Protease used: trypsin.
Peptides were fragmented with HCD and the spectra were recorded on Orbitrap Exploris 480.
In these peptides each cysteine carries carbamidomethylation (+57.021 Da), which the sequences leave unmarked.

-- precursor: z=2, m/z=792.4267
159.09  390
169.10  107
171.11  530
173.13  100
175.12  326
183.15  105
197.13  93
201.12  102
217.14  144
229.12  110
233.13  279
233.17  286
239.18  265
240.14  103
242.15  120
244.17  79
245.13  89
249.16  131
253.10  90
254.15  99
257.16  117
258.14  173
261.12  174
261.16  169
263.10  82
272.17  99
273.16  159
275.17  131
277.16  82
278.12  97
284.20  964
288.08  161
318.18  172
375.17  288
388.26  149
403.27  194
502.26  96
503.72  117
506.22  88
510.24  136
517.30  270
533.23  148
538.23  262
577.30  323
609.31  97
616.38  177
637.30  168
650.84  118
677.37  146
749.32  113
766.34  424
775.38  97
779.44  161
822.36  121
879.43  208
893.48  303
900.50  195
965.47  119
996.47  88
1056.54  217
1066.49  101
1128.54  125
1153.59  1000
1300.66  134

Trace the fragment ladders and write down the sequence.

With a charge of 2+, the precursor at m/z 792.4267 amounts to 1582.839 Da as a neutral molecule.

The y series is read from the C-terminus and starts from water plus a proton (19.018):
y2 275.17: +256.15 = a gap consistent with K + Q
y3 388.26: +113.09 = L/I
y4 517.30: +129.04 = E
y5 616.38: +99.08 = V
y6 779.44: +163.06 = Y
y7 893.48: +114.04 = N
y8 1056.54: +163.06 = Y
y9 1153.59: +97.05 = P
y10 1300.66: +147.07 = F
From the final y ion to the whole peptide (MH+): 283.19 = an unresolved gap

b series, reading in from the N-terminus, initial value a proton (1.007):
b2 171.11: +170.10 = a gap consistent with A + V, or G + L/I
b3 284.20: +113.09 = L/I

Sequence with mass gaps: [170.10 Da]LFPYNYVEL[256.15 Da]. Each L may be isoleucine.

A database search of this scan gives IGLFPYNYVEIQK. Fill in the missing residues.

IG accounts for the 170.10 gap (calc. 170.106).
QK accounts for the 256.15 gap (calc. 256.154).
Its calculated mass is 1582.840 Da, and the precursor gives 1582.839.

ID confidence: 99%
Marked peaks: 171.11 b2, 257.16 y2-H2O, 258.14 y2-NH3, 275.17 y2, 284.20 b3, 318.18 internal GLF, 375.17 internal PYN, 388.26 y3, 506.22 internal NYVE, 517.30 y4, 538.23 internal PYNY, 577.30 y9^2+, 616.38 y5, 637.30 internal PYNYV, 650.84 y10^2+, 766.34 internal PYNYVE, 779.44 y6, 893.48 y7, 1056.54 y8, 1153.59 y9, 1300.66 y10